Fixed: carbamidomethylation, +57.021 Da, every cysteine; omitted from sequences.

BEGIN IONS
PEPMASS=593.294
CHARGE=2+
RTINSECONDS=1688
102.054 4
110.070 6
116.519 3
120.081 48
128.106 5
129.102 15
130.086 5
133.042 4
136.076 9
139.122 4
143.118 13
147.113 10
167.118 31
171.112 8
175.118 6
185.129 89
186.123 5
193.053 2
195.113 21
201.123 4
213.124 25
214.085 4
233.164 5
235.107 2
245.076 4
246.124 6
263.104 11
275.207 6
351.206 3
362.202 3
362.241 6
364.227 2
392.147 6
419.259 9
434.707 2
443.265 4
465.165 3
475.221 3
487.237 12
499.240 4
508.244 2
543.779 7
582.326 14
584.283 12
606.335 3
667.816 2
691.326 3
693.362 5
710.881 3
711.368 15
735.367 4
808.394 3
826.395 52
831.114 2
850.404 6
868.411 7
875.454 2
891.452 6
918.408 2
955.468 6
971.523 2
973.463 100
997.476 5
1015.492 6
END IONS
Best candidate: [+42.0106]-GLFDEYGSKK (secure, 99%)
PTMs: acetylation on the N-terminus | Formula: C54H80N12O18 | Calculated monoisotopic mass: 1184.5714 Da | Share of listed intensity explained: 72% | Bonds covered: 9 of 9
Ions assigned: 147.113 [y1] | 275.207 [y2] | 362.241 [y3] | 419.259 [y4] | 582.326 [y5] | 711.368 [y6] | 826.395 [y7] | 973.463 [y8] | 487.237 [y8++] | 543.779 [y9++] | 213.124 [b2] | 475.221 [b4] | 129.102 [y1-H2O] | 130.086 [y1-NH3] | 693.362 [y6-H2O] | 195.113 [b2-H2O] | 185.129 [a2] | 584.283 [precursor-H2O++] | 235.107 [int FD-CO] | 245.076 [int DE] | 263.104 [int FD] | 392.147 [int FDE] | 465.165 [int DEYG] | 102.054 [E immonium] | 120.081 [F immonium] | 136.076 [Y immonium]

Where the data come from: Sample from Homo sapiens. Cleaved with trypsin. Fragmentation = HCD.